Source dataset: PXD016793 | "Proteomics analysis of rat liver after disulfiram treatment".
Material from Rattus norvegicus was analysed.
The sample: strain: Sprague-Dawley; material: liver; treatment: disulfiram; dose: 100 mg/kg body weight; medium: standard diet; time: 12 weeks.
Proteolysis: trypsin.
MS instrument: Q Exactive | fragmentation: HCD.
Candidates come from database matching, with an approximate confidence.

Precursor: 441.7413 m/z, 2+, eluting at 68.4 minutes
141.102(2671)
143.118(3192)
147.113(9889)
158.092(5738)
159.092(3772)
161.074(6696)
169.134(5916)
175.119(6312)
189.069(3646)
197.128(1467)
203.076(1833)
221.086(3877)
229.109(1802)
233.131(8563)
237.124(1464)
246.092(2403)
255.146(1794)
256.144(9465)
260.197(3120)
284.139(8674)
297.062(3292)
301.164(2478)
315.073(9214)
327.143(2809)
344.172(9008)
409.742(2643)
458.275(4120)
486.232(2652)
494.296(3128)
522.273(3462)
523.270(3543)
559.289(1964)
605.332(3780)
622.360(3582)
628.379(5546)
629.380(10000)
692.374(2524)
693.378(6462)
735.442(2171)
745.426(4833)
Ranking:
1. M(ox)LQSFIK (confidence 99%)
PTMs: oxidation on M1; Formula: C40H67N9O11S; Precursor mass error: -0.0 ppm; Intensity explained: 21%; Bonds covered: 5 of 6; Observed mass: 881.468 Da; Residues whose order the peaks leave open: S4-F5
Assignments:
y1	147.113
y2	260.197
y4	494.296
y5	622.360
y6	735.442
y5-NH3	605.332
b2-CH4SO	197.128
a2	233.131
prec-CH4SO²⁺	409.742
Probably co-isolated: GMGLSLM(ox)R, charge 2, m/z 440.72; its peaks: y1 175.119, b2 189.069, b3 246.092, y4 522.273, b6 559.289, y6 692.374